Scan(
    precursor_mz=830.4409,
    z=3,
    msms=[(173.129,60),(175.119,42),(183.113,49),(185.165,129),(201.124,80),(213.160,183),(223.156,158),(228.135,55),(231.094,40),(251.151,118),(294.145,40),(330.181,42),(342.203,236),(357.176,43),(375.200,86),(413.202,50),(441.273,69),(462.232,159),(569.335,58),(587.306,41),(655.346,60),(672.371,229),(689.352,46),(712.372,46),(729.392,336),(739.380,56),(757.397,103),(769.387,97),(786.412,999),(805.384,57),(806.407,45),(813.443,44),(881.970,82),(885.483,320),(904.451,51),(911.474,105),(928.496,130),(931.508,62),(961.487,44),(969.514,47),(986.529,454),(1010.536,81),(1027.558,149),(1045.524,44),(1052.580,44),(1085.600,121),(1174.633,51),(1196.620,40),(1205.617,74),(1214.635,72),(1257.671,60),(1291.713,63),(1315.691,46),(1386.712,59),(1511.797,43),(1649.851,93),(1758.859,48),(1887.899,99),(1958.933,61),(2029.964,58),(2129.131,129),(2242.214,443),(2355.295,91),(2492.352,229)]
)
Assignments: nothing assigned
Candidate: no reliable match
Neutral mass: 2488.301 Da

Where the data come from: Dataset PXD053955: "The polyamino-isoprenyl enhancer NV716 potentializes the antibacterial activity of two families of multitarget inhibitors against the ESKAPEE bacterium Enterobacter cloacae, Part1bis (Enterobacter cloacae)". Source organism: Enterobacter cloacae. The sample was digested using trypsin. Spectra were acquired on Q Exactive Plus. The software merged each recognised isotope cluster into one peak at charge 1.